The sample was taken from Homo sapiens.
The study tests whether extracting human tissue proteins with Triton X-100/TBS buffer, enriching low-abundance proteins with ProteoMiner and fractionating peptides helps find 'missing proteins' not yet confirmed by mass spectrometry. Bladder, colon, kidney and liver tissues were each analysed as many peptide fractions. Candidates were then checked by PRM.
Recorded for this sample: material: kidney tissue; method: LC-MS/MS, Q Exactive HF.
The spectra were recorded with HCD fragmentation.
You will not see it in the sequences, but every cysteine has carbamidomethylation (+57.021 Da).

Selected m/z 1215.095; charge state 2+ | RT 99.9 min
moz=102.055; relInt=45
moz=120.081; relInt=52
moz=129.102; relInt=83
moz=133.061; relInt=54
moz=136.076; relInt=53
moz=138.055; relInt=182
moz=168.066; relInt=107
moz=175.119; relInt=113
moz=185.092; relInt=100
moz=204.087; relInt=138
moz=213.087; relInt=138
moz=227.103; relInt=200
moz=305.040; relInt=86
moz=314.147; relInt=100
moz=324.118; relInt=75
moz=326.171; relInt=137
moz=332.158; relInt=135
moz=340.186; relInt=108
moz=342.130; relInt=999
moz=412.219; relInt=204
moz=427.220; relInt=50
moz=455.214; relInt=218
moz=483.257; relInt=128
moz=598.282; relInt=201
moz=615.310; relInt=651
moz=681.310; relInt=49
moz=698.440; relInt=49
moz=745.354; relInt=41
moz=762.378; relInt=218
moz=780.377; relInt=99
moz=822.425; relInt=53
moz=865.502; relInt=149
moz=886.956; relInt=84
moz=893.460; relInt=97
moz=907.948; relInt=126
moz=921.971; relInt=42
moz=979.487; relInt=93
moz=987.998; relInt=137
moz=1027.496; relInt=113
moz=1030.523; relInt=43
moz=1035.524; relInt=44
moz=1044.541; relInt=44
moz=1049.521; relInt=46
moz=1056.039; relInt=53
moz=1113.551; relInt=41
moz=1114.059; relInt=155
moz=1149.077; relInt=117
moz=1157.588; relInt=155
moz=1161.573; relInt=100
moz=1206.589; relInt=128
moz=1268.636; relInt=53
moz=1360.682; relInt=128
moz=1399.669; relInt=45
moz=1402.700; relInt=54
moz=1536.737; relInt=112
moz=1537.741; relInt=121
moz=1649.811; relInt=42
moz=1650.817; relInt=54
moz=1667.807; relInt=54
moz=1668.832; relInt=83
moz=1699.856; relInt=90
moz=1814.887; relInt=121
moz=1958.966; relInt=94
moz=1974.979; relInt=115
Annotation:
m/z 133.061: y1 +N
m/z 332.158: y3 +QA
m/z 615.310: y6 +PSV
m/z 762.378: y7 +F
m/z 1027.496: y9 +HQ
m/z 1268.636: y11 +LQ
m/z 1399.669: y12 +M
m/z 1536.737: y13 +H
m/z 1649.811: y14 +I
m/z 1974.979: y17 +PEV
m/z 987.998: y17++
m/z 1044.541: y18++ +L
m/z 1157.588: y20++ +PE
m/z 213.087: b2 +DP
m/z 342.130: b3 +E
m/z 455.214: b4 +L
m/z 681.310: b6 +PE
m/z 780.377: b7 +V
m/z 893.460: b8 +I
m/z 1030.523: b9 +H
m/z 1161.573: b10 +M
m/z 1402.700: b12 +LQ
m/z 1667.807: b14 +HQ
m/z 1814.887: b15 +F
m/z 907.948: b15++
m/z 1049.521: b18++ +PSV
m/z 1113.551: b19++ +Q
m/z 1149.077: b20++ +A
m/z 314.147: y3-H2O
m/z 598.282: y6-NH3
m/z 745.354: y7-NH3
m/z 979.487: y17-NH3++
m/z 1035.524: y18-H2O++
m/z 324.118: b3-H2O
m/z 185.092: a2
m/z 427.220: a4
m/z 1206.589: parent-NH3++
m/z 227.103: internal PE
m/z 326.171: internal PEV
m/z 340.186: internal PEL
m/z 412.219: internal PSVQ
m/z 483.257: internal PSVQA
m/z 102.055: Imm-E
m/z 120.081: Imm-F
m/z 1537.741: y13 iso1
m/z 1650.817: y14 iso1
Best candidate: DPELPEVIHMLQHQFPSVQAN
Probability correct: 0.99
Runners-up: -
Molecular formula: C108H165N29O33S | Calculated mass: 2428.1845 Da | Bond coverage: 15 of 20 | Protein match: Plakophilin-4 (PKP4, Q99569)